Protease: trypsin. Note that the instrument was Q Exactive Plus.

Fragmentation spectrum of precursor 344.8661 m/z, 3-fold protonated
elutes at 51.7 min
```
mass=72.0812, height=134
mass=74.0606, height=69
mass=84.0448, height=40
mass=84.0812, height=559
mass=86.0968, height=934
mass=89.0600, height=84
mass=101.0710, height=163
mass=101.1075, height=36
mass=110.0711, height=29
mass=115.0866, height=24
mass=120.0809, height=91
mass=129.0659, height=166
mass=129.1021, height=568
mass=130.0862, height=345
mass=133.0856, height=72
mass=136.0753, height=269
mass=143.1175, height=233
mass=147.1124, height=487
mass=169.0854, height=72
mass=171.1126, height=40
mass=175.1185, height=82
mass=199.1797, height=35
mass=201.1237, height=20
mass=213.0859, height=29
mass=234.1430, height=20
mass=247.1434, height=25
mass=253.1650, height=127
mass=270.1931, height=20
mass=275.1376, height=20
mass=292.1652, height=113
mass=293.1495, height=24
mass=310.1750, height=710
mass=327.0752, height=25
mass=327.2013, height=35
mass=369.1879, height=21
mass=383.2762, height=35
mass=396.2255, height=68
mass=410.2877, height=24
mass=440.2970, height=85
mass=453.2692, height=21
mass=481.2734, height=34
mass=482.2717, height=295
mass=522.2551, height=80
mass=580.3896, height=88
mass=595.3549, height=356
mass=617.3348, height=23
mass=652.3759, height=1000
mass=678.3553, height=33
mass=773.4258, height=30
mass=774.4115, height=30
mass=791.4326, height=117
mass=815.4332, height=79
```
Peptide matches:
#1 AGLLRPDYK (secure, 99%)
Modified residues: none
Theoretical neutral mass: 1031.5764 Da
Precursor mass error: +0.1 ppm
Intensity explained: 69%
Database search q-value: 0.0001
Observed mass: 1031.576 Da
Annotation: {"imm. L/I": 86.0968, "y2": 310.1750, "y1-H2O": 129.1021, "imm. K-NH3": 84.0812, "y1": 147.1124, "y1-NH3": 130.0862, "int(LRPD)": 482.2717, "imm. Y": 136.0753, "int(GL-CO)": 143.1175, "b2": 129.0659, "a2": 101.0710, "y6": 791.4326, "y2-H2O": 292.1652, "int(GLLR)": 440.2970, "y4": 522.2551, "y1^2": 74.0606, "y6^2": 396.2255, "int(GL)": 171.1126, "imm. K": 101.1075, "int(LLR)": 383.2762, "y8^2": 481.2734, "y5": 678.3553, "y6-NH3": 774.4115, "y6-H2O": 773.4258, "int(PD)": 213.0859, "y2-NH3": 293.1495, "int(RPD)": 369.1879, "int(LR)": 270.1931}